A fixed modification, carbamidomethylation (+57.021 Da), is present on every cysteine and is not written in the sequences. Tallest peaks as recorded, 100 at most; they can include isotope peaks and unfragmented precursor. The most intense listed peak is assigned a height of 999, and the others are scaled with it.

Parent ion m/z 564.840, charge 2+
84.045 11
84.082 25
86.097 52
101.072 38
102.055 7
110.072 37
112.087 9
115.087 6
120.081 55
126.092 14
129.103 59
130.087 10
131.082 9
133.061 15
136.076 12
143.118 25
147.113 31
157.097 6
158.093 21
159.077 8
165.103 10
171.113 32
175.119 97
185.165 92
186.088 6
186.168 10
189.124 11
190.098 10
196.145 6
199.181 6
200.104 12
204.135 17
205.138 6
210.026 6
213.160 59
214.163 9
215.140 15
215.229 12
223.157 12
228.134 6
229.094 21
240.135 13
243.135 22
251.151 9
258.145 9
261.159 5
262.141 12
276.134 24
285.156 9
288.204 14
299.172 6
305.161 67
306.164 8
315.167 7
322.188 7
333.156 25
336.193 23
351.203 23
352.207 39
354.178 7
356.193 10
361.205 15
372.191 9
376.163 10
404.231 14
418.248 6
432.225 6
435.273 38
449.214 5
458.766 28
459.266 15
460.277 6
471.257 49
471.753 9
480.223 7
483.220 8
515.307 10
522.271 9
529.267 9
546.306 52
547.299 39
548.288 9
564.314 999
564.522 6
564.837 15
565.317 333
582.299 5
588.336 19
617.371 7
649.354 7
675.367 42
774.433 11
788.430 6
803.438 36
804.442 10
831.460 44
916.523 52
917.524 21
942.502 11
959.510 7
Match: VILGESRLNK
Certainty: near certain, 99%
PTMs: none
Monoisotopic mass: 1127.6663 Da
Intensity explained: 17%
Protein match: Proton gradient regulation (PGR5, D7G229)
Protein positions: 90-99
Species: Ectocarpus siliculosus
Measured neutral mass: 1127.665 Da
Fragment annotation: 185.165 = a(2) | 213.160 = b(2) | 129.103 = y(1)-18 | 916.523 = y(8) | 86.097 = L/I immonium | 803.438 = y(7) | 147.113 = y(1) | 458.766 = y(8)^2 | 84.082 = K-17 immonium | 917.524 = y(8) 13C | 459.266 = y(8)^2 13C | 84.045 = E-18 immonium | 130.087 = y(1)-17 | 804.442 = y(7) 13C | 186.168 = a(2) 13C | 515.307 = y(9)^2 | 112.087 = R-17 immonium | 214.163 = b(2) 13C | 102.055 = E immonium | 617.371 = y(5) | 261.159 = y(2)

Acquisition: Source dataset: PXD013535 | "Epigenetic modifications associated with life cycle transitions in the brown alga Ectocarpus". The sample is from Ectocarpus siliculosus. Sample conditions: strain: Ec32; material: histones from isolated nuclei; extract: acid-extracted histones, SDS-PAGE gel band, protease digest. Proteolysis was carried out with trypsin. Acquisition details: instrument Q Exactive HF-X, fragmentation HCD.